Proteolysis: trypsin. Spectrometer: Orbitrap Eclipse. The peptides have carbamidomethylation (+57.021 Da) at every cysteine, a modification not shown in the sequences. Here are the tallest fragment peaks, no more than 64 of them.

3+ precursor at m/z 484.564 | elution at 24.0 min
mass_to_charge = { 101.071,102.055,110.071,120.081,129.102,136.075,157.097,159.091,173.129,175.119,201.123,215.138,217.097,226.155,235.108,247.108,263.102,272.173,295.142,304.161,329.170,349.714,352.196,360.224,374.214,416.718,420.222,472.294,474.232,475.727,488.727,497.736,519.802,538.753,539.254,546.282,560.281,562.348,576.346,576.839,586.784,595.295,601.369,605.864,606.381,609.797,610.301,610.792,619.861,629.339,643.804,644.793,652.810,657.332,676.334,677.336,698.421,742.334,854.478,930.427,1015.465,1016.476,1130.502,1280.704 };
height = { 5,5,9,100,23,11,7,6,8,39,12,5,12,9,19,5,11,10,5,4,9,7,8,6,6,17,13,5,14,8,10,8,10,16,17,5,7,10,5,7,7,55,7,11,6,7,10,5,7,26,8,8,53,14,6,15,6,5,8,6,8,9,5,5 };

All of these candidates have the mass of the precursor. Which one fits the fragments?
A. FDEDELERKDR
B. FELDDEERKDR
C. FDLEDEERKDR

FDLEDEERKDR (C). Matched b and y fragment ions: 5 for A, 5 for B and 8 for C.

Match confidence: 99%
Matched peaks: imm(E) 102.055, imm(F) 120.081, y1 175.119, a2 235.108, b2 263.102, y5^2 352.196, y6^2 416.718, y7^2 474.232, y8^2 538.753, y8^2 isotope 539.254, y9-NH3^2 586.784, y9^2 595.295, y10-H2O^2 643.804, y10^2 652.810, y7-NH3 930.427